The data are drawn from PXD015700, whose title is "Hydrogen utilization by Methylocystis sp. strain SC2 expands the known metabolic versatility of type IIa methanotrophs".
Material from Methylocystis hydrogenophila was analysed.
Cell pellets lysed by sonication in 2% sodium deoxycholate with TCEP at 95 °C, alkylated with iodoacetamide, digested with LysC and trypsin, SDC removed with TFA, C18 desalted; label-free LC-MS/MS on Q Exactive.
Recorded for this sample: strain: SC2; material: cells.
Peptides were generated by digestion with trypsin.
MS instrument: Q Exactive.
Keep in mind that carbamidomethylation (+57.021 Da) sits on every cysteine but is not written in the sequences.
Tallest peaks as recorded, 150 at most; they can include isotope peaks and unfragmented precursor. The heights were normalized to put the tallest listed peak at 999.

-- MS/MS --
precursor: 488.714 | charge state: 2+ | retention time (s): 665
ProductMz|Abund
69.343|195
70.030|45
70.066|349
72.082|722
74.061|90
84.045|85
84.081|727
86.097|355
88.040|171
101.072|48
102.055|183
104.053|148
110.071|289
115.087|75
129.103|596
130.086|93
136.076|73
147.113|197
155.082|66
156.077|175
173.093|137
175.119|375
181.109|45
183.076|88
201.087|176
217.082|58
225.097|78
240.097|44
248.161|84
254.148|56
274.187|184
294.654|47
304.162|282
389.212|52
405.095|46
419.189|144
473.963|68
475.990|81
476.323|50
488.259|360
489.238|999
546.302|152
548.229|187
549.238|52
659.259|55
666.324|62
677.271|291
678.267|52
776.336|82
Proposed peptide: EAVEEDER, probability 99%
Modified residues: none | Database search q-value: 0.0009 | Order not fixed by the main ion series: E1-A2
Fragment assignments: 72.082: Imm-V | 175.119: y1 | 677.271: y5 | 304.162: y2 | 548.229: y4 | 102.055: a1 | 201.087: b2 | 88.040: Imm-D | 419.189: y3 | 173.093: a2 | 183.076: b2-H2O | 84.045: Imm-E-H2O | 776.336: y6 | 659.259: y5-H2O